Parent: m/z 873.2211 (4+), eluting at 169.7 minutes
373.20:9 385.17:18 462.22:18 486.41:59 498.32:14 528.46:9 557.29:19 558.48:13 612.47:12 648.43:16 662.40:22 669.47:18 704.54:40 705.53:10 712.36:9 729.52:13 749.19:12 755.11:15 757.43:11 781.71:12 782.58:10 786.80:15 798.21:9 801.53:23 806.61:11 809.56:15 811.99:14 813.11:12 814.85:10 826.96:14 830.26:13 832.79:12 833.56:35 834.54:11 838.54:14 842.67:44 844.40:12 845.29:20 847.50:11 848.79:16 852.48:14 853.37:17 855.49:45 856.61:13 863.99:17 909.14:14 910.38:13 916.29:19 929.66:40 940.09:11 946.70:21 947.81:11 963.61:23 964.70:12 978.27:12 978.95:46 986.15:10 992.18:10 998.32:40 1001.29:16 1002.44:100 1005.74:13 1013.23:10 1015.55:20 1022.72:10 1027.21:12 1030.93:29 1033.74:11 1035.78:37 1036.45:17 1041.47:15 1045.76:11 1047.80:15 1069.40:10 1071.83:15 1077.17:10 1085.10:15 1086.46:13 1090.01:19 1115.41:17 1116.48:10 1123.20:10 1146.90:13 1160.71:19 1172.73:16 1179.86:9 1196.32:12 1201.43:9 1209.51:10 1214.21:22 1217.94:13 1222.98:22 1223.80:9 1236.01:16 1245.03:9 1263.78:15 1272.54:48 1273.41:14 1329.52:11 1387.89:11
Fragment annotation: 486.41 (y4); 1272.54 (b27 2+); 855.49 (y24 3+ or y15 2+); 998.32 (y30 3+); 704.54 (y6); 833.56 (y7); 946.70 (y8); 669.47 (b8); 1172.73 (b25 2+); 498.32 (b5); 852.48 (b10-H2O); 612.47 (b7); 1033.74 (y19 2+); 1045.76 (y9 or b23-H2O 2+); 834.54 (y7 M+1); 1329.52 (b28 2+); 1123.20 (b24 2+); 705.53 (y6 M+1)
Possible peptides:
1. DVAVIGGGNSGIEAAIDLAGIVN[Deamidated]HVTVLEFAPELK - 60%
2. DVAVIGGGNSGIEAAIDLAGIVNHVTVLEFAPELK via the M+1 peak - 20%
3. DVAVIGGGN[Deamidated]SGIEAAIDLAGIVNHVTVLEFAPELK - 5%
Protein match: NADH dehydrogenase (ahpF, P42974)
Residues: 349-383
Protein's organism: Bacillus subtilis
Measured neutral mass: 3488.855 Da

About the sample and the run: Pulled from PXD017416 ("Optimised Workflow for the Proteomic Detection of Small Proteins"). The material is from Bacillus subtilis subsp. subtilis str. 168. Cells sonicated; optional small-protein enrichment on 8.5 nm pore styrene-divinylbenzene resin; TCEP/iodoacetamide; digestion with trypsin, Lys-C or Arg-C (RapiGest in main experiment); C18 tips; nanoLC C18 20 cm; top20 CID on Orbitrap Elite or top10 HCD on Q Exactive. Sample details: strain: 168 trp+; material: cells; extract: trypsin digest; method: LTQ Orbitrap Elite, CID. Digestion enzyme: trypsin. Fragment ions were generated by CID. Fragments were measured at unit resolution, so match them within 0.5 m/z.